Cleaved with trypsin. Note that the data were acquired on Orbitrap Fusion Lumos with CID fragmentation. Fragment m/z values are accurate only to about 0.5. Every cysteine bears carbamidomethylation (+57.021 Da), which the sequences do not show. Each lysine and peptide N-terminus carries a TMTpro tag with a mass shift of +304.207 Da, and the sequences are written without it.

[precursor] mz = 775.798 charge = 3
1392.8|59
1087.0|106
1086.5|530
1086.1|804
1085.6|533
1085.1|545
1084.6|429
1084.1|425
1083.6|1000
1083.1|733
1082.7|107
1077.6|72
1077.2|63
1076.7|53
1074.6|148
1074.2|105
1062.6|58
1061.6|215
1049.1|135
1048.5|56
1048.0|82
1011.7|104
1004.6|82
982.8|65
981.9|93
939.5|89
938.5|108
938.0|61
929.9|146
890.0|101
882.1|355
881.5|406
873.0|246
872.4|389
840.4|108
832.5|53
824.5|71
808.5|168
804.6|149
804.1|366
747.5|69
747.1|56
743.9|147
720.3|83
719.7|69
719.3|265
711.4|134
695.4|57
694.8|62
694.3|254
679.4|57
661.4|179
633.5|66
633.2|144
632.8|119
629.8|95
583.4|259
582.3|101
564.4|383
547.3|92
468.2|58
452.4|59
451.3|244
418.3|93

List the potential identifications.
LEGDLKGPEVDIK (confidence 98%)

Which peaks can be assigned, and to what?
418.3: b1
451.3: y1
452.4: y1 13C
547.3: b2
564.4: y2
633.2: b6 2+
661.4: b7 2+ or y3-H2O
679.4: y3
719.3: b4
747.5: y8 2+
804.1: y9 2+
832.5: b5
872.4: b11-H2O 2+
881.5: b11 2+
890.0: y11 2+
938.5: b12 2+
1004.6: y6
1061.6: y7
1062.6: y7 13C

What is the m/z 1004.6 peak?
Identity of m/z 1004.6: y6 - the last 6 residues (PEVDIK), charge 1+.